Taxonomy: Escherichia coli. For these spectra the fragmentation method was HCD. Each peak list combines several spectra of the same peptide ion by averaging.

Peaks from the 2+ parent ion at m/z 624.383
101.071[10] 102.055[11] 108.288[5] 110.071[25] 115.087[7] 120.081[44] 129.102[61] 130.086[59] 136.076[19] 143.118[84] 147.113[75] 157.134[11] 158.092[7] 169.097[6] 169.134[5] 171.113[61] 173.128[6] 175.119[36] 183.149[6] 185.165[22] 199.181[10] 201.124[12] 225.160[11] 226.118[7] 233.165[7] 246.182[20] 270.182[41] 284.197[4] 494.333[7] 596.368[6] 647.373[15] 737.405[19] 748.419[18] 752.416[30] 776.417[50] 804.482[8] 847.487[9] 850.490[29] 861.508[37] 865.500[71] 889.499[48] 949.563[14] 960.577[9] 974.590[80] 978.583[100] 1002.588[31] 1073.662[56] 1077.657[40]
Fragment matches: 102.055 immonium E, 129.102 y1-H2O, 130.086 y1-NH3, 143.118 a2, 147.113 y1, 171.113 b2, 246.182 y2, 270.182 b3, 748.419 a7, 752.416 y6, 776.417 b7, 847.487 y7-H2O, 861.508 a8, 865.500 y7, 889.499 b8, 960.577 y8-H2O, 974.590 a9, 978.583 y8, 1002.588 b9, 1077.657 y9
Candidate sequences:
1. GLVLIEELLVK with a sodium ion in place of a proton (+21.982 Da) (unlocalised) [confident, 99%]
From protein: Protein translocase subunit SecA (secA, P10408) | Position in protein: 278-288